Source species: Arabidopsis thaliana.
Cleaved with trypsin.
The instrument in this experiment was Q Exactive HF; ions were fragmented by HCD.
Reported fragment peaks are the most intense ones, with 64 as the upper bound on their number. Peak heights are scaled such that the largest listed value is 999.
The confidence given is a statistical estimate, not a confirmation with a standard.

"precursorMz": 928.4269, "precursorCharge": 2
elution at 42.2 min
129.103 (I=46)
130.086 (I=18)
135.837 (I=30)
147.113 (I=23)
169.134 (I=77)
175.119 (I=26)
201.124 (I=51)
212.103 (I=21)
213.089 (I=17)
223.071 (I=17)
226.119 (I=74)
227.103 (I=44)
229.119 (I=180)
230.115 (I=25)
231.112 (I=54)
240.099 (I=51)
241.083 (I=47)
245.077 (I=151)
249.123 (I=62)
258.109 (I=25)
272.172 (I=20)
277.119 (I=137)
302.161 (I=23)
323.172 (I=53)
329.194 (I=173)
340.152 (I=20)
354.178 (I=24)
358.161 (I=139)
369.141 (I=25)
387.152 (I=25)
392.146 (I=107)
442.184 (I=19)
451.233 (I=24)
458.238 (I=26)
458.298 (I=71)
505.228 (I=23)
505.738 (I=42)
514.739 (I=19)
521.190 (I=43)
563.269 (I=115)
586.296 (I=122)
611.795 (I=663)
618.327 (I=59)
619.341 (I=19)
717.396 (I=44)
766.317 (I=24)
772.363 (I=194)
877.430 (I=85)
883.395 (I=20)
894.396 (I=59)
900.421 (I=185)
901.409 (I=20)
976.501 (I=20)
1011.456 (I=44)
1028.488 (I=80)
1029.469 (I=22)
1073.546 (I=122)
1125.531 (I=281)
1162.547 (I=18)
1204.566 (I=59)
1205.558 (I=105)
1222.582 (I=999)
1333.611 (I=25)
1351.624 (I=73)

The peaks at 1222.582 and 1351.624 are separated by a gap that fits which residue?
The residue matching the gap of 129.042 is glutamate (E), residue mass 129.043.

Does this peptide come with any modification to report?
Negative.

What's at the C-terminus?
Arginine, i.e. R.

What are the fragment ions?
* 175.119 = y(1) +R
* 272.172 = y(2) +P
* 329.194 = y(3) +G
* 458.238 = y(4) +E
* 586.296 = y(5) +Q
* 772.363 = y(7) +GE
* 900.421 = y(8) +Q
* 1028.488 = y(9) +Q
* 514.739 = y(9)^2
* 1125.531 = y(10) +P
* 563.269 = y(10)^2
* 1222.582 = y(11) +P
* 611.795 = y(11)^2
* 1351.624 = y(12) +E
* 229.119 = b(2) +ID
* 358.161 = b(3) +E
* 505.228 = b(4) +F
* 883.395 = y(8)-17
* 1011.456 = y(9)-17
* 505.738 = y(9)-18^2
* 1204.566 = y(11)-18
* 1205.558 = y(11)-17
* 1333.611 = y(12)-18
* 340.152 = b(3)-18
* 201.124 = a(2)
* 226.119 = internal PQ
* 227.103 = internal EP
* 230.115 = internal EQ-28
* 240.099 = internal EQ-18
* 245.077 = internal DE
* 249.123 = internal EF-28
* 258.109 = internal EQ
* 277.119 = internal EF
* 323.172 = internal PPQ
* 354.178 = internal PQQ
* 369.141 = internal EQE-18
* 387.152 = internal EQE
* 392.146 = internal DEF
* 451.233 = internal PPQQ
* 521.190 = internal DEFE

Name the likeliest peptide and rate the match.
IDEFEPPQQGEQEGPR, 0.99